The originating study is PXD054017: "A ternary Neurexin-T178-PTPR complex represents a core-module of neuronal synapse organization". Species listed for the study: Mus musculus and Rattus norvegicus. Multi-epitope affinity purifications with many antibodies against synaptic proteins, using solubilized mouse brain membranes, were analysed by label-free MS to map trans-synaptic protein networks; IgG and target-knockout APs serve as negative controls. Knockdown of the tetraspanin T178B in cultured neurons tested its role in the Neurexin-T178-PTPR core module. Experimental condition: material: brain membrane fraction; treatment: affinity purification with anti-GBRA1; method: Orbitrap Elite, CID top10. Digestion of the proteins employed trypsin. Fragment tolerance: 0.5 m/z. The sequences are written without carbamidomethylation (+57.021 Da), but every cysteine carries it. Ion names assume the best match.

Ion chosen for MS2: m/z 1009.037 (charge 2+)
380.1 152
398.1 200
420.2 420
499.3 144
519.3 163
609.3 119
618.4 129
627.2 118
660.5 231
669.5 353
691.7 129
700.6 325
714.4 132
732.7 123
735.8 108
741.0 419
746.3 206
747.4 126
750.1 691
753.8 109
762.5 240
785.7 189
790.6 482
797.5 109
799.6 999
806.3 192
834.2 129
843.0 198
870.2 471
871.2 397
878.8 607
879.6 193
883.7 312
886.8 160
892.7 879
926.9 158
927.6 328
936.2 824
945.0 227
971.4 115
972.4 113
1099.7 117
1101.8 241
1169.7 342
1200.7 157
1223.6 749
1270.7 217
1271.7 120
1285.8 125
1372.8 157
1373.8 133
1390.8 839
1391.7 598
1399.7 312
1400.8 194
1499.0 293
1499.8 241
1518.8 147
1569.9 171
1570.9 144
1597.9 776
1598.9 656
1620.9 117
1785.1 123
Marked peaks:
y3 +WSK 420.2
y4 +V 519.3
y5 +V 618.4
y6 +E 747.4
y11 1390.8
y12 +K 1518.8
y14(2+) +HT 878.8
b3 +FIH 398.1
b4 +T 499.3
b10 1270.7
b11 +E 1399.7
b11(2+) 700.6
b12(2+) +V 750.1
b13 +V 1597.9
b13(2+) 799.6
b14(2+) +W 892.7
y11-18 1372.8
b3-18 380.1
b5-18 609.3
b10 isotope 1271.7
y11 isotope 1391.7
b11 isotope 1400.8
b13 isotope 1598.9
Putative peptide: FIHTKPNRFEEVVWSK
How sure: firm
Mods: none; Chemical formula: C95H141N25O24; Calculated mass: 2016.0581 Da; Cleavages seen: 9 of 15; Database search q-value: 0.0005; Observed mass: 2016.059 Da; Order taken from the database: F1-I2, P6-E10, S15-K16